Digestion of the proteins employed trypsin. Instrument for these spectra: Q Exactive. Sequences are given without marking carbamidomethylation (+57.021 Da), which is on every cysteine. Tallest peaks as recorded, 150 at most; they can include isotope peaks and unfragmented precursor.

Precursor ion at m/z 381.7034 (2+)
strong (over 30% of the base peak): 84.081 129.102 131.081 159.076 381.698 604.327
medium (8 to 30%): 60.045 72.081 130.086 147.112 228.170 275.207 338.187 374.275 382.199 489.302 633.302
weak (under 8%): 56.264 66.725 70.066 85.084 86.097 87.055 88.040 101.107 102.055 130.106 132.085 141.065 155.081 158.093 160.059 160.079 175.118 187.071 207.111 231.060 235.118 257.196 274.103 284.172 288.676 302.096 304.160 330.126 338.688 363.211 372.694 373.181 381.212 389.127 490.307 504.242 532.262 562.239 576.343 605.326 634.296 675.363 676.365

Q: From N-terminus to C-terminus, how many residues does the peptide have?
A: The peptide is 7 residues long.

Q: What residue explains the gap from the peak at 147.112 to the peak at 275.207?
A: The difference is 128.095, which corresponds to lysine (K), residue mass 128.095.

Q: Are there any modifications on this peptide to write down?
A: None.

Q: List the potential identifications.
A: SADDVKK
Probability correct: 99%

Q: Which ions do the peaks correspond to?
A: [(60.045, "a1"), (72.081, "Imm-V"), (84.081, "Imm-K-NH3"), (85.084, "Imm-K-NH3 M+1"), (88.040, "Imm-D"), (101.107, "Imm-K"), (129.102, "y1-H2O"), (130.086, "y1-NH3"), (130.106, "y1-H2O M+1"), (131.081, "a2"), (132.085, "a2 M+1"), (141.065, "b2-H2O"), (147.112, "y1"), (159.076, "b2"), (160.079, "b2 M+1"), (187.071, "AD internal"), (228.170, "VK internal"), (231.060, "DD internal"), (257.196, "y2-H2O"), (274.103, "b3"), (275.207, "y2"), (302.096, "ADD internal"), (330.126, "DDV internal"), (338.187, "y6²⁺"), (338.688, "y6²⁺ M+1"), (372.694, "prec-H2O²⁺"), (374.275, "y3"), (389.127, "b4"), (489.302, "y4"), (490.307, "y4 M+1"), (604.327, "y5"), (605.326, "y5 M+1"), (675.363, "y6"), (676.365, "y6 M+1")]

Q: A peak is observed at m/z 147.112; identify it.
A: The annotation at m/z 147.112 is y1, which stands for the last residue (K), charge 1+.